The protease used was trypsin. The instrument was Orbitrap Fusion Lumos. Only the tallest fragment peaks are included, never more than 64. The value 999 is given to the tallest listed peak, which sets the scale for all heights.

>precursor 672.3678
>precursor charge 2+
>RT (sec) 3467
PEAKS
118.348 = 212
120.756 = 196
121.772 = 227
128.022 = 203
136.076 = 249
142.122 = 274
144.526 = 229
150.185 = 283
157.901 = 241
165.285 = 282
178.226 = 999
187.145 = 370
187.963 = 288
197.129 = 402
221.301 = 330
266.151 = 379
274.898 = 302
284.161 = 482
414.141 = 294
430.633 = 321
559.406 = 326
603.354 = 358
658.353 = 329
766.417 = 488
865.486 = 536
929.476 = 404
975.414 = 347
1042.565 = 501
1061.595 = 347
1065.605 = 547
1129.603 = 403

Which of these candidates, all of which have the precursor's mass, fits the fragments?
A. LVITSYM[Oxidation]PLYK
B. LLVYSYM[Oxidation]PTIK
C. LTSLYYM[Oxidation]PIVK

C
Matches among the b and y ions: 0 for A, 0 for B and 5 for C.

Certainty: very strong, 98%
Annotation:
mz,ion
136.076,Y immonium
187.145,a2
197.129,b2-H2O
284.161,b3-H2O
603.354,y5
766.417,y6
865.486,y7-CH4SO
929.476,y7
1042.565,y8
1065.605,y9-CH4SO
1129.603,y9